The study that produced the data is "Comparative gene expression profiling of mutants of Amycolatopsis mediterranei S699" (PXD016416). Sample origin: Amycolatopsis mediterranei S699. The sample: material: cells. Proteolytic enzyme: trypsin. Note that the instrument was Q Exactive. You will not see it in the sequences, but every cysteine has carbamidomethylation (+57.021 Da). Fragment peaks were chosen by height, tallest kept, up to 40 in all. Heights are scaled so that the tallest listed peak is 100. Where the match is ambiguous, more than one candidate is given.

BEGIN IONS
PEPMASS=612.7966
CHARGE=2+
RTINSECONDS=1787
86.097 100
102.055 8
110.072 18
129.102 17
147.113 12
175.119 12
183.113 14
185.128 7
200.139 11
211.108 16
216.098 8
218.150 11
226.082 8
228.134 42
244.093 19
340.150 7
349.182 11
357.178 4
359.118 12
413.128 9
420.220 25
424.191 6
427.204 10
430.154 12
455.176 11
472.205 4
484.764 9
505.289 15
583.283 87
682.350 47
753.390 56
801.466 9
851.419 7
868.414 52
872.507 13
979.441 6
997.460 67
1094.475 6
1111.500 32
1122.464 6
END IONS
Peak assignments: 175.119 y1, 349.182 y3, 420.220 y4, 583.283 y5, 682.350 y6, 753.390 y7, 868.414 y8, 997.460 y9, 1111.500 y10, 228.134 b2, 357.178 b3, 472.205 b4, 979.441 y9-H2O, 1094.475 y10-NH3, 211.108 b2-NH3, 340.150 b3-NH3, 455.176 b4-NH3, 200.139 a2, 216.098 int. NE-CO, 226.082 int. NE-H2O, 244.093 int. NE, 359.118 int. NED, 430.154 int. NEDA, 86.097 immonium L/I, 102.055 immonium E
Plausible peptides:
- INEDAVYASSR | very strong
Modified residues: none | Calculated mass: 1223.5782 Da | Bond coverage: 9 of 10 | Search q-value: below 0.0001 | Species: Amycolatopsis mediterranei | Measured neutral mass: 1223.579 Da | Order not shown by the fragments: none